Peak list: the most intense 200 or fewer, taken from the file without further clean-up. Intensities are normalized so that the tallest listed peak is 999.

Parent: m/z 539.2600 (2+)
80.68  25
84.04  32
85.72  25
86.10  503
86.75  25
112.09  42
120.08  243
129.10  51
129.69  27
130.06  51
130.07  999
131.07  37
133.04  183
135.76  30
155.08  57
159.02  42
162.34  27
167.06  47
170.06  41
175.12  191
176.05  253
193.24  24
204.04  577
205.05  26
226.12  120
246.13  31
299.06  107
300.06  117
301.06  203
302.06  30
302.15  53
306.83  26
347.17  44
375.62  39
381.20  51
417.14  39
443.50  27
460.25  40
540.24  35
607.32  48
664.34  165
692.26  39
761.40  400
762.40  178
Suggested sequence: (carb)-C(cam)LPGFLGDR
Confidence: almost certain
Modified residues: carbamylation on the N-terminus and carbamidomethylation on C1
Formula: C46H72N14O14S
Precursor mass error: -1.7 ppm
Source protein: Prolow-density lipoprotein receptor-related protein 1 (LRP1, Q07954)
Protein positions: 4294-4302
Neutral mass: 1076.505 Da
Labelled peaks:
imm L/I 86.10
imm R-NH3 112.09
imm F 120.08
imm C(cam) 133.04
internal PG 155.08
y1+ 175.12
a1+ 176.05
b1+ 204.04
b1+ iso1 205.05
internal PGF 302.15
y3+ 347.17
y7++ 381.20
y4+ 460.25
y5+ 607.32
y6+ 664.34
y7+ 761.40
y7+ iso1 762.40

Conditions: The sample is from Homo sapiens. Sample details: material: lung tissue; clinical group: lung squamous cell carcinoma tumor; method: label-free LC-MS/MS, Q Exactive, basic reversed-phase fractionation; fraction: bRPLC fraction 08. Proteolytic enzyme: trypsin. Acquired with HCD fragmentation.